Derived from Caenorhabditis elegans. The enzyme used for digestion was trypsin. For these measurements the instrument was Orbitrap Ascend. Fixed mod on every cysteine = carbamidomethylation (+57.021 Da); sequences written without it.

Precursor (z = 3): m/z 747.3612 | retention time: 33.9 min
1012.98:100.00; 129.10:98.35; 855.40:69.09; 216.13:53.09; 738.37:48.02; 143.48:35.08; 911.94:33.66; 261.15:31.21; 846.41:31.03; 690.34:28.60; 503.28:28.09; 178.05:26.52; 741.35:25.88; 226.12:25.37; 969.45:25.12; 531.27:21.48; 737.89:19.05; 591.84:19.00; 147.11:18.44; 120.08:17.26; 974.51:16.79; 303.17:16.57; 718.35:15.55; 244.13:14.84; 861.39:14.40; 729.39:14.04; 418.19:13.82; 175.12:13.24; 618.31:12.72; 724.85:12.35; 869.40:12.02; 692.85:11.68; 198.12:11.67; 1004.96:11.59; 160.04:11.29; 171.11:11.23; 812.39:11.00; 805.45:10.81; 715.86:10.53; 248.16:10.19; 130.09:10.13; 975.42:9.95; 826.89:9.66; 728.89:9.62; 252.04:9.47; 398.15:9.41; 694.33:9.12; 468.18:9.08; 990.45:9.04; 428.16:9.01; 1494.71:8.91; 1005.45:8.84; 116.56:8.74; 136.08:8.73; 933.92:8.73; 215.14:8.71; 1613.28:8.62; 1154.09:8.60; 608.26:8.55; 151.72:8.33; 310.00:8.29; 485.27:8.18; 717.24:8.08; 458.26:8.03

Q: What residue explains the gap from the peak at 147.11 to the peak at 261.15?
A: gap=114.04; residue=asparagine (N); residue mass=114.04

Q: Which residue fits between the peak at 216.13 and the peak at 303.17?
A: Here the gap is 87.04, a match for serine (S) with its residue mass of 87.03.

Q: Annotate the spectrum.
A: 147.11 y1 +K, 261.15 y2 +N, 503.28 y4 +EI, 618.31 y5 +D, 846.41 y7 +EV, 974.51 y8 +K, 690.34 y11²⁺ +NYQ, 1494.71 y12 +D, 826.89 y14²⁺ +SA, 855.40 y15²⁺ +G, 911.94 y16²⁺ +I, 969.45 y17²⁺ +D, 1012.98 y18²⁺ +S, 718.35 y19³⁺ +K, 216.13 b2 +SK, 303.17 b3 +S, 418.19 b4 +D, 531.27 b5 +I, 861.39 b9, 869.40 b16²⁺, 933.92 b17²⁺ +E, 990.45 b18²⁺ +I, 129.10 y1-H2O, 130.09 y1-NH3, 244.13 y2-NH3, 485.27 y4-H2O, 198.12 b2-H2O, 741.35 p-H2O³⁺, 171.11 int IG, 136.08 imm. Y

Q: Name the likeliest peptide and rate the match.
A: SKSDIGSADNYQKEVDEINK
Confidence in the match: 0.99
Other contenders: -